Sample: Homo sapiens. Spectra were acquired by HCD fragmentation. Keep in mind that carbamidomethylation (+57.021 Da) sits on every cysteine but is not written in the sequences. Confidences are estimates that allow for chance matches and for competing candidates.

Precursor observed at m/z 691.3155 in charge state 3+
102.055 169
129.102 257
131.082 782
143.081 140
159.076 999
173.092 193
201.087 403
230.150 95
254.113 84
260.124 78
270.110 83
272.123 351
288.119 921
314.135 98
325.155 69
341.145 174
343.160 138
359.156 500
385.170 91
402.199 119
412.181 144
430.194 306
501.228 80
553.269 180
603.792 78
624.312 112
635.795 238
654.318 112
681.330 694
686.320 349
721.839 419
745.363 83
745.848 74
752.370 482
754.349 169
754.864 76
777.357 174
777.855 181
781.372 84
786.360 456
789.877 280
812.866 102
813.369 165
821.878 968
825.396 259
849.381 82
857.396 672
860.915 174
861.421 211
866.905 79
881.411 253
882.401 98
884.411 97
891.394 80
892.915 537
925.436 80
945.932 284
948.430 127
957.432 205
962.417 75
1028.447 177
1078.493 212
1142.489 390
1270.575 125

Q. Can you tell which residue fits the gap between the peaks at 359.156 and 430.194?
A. Observed 71.038, residue mass 71.037, matched to alanine (A).

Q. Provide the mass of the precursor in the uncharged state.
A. That works out to 2070.925 Da: (m/z − 1.00728) × 3.

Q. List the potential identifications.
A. SAEAAAEATKNM(ox)EAGAGRASY, very high, 99%

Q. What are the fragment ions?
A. 102.055 [imm E]; 131.082 [a2]; 143.081 [internal AA]; 159.076 [b2]; 173.092 [internal AT]; 201.087 [internal AE]; 230.150 [internal TK]; 254.113 [internal AEA-H2O]; 260.124 [a3]; 270.110 [b3-H2O]; 272.123 [internal AEA]; 288.119 [b3]; 341.145 [b4-H2O]; 343.160 [internal AEAA]; 359.156 [b4]; 402.199 [a5]; 412.181 [b5-H2O]; 430.194 [b5]; 501.228 [b6]; 553.269 [y5]; 603.792 [y12-CH4SO++]; 624.312 [y6]; 635.795 [y12++]; 654.318 [y13-CH4SO++]; 681.330 [y7]; 686.320 [y13++]; 721.839 [y14++]; 752.370 [y8]; 777.357 [y15-H2O++]; 777.855 [y15-H2O++ iso1]; 786.360 [y15++]; 789.877 [y16-CH4SO++]; 812.866 [y16-H2O++]; 813.369 [y16-NH3++]; 821.878 [y16++]; 825.396 [y17-CH4SO++]; 857.396 [y17++]; 860.915 [y18-CH4SO++]; 861.421 [y18-CH4SO++ iso1]; 866.905 [b18++]; 881.411 [y9]; 892.915 [y18++]; 925.436 [y19-CH4SO++]; 945.932 [b20++]; 948.430 [y19-H2O++]; 957.432 [y19++]; 1028.447 [y10]; 1078.493 [y11-CH4SO]; 1142.489 [y11]; 1270.575 [y12]